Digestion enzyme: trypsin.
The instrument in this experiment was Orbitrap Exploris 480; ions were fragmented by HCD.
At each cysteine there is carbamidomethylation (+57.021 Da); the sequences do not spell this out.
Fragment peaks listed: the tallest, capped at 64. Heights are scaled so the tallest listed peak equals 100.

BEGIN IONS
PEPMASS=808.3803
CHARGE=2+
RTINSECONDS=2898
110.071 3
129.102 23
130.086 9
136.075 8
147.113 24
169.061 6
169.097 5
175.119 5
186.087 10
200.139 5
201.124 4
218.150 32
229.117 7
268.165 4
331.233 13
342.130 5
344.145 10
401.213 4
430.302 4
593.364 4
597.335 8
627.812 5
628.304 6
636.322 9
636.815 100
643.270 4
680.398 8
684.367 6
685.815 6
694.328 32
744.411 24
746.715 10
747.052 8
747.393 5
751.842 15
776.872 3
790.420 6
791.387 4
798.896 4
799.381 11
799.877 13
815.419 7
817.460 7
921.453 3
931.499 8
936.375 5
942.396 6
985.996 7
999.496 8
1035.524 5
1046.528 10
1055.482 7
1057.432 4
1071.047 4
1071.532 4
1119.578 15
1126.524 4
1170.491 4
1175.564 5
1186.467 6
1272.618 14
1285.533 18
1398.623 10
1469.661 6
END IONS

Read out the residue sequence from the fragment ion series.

The 2+ precursor ion, m/z 808.3803, has neutral mass 1614.746 Da.

y series, C-terminal residue first, counted from water plus a proton (19.018):
y1 147.113: +128.095 = K
y2 218.150: +71.037 = A
y3 331.233: +113.083 = L/I
y4 430.302: +99.069 = V
y5 593.364: +163.062 = Y
y6 680.398: +87.034 = S
y7 817.460: +137.062 = H
y8 931.499: +114.039 = N
y9 1046.528: +115.029 = a mass that would fit D
y10 1175.564: +129.036 = E
y11 1272.618: +97.054 = P
How far from the last y ion to MH+? 343.14 = an unassigned stretch

Stepping through the b ions from the N-terminus, beginning from a proton (1.007):
b2 229.117: +228.110 = a gap that fits D + L/I, or E + V, or M + P (order open)
b3 344.145: +115.028 = D
b 936.375: +592.230 = an unassigned stretch
b 1186.467: +250.092 = a gap that fits S + Y (order open)
b 1285.533: +99.066 = V
b 1398.623: +113.090 = L/I
b 1469.661: +71.038 = A
Final b -> MH+ less water: 128.08 = K

So far the sequence reads [228.110]DPE[115.029]NHSYVLAK, with masses in place of the unread parts. L is written for L/I.

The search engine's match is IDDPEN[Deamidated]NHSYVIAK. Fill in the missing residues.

228.110: ID, 228.111 by calculation
115.029: N[Deamidated], 115.027 by calculation
Whole peptide: calculated 1614.753 Da, measured 1614.746.

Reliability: 95%
Fragment assignments:
ion	m/z
y11++	636.815
y12++	694.328
y2	218.150
y1	147.113
y1-H2O	129.102
b11	1285.533
y13++	751.842
y11	1272.618
y3	331.233
precursor-NH3++	799.877
precursor-H2O++	799.381
b12	1398.623
b3	344.145
y9	1046.528
y1-NH3	130.086
immonium Y	136.075
y6	680.398
y8	931.499
y7	817.460
b2	229.117
b10	1186.467
y11-NH3++	628.304
b13	1469.661
y12-NH3++	685.815
y10	1175.564
y11-H2O++	627.812
int. DPE	342.130
b8	936.375
y2-H2O	200.139
a2	201.124
y4	430.302
b11++	643.270
y5	593.364
immonium H	110.071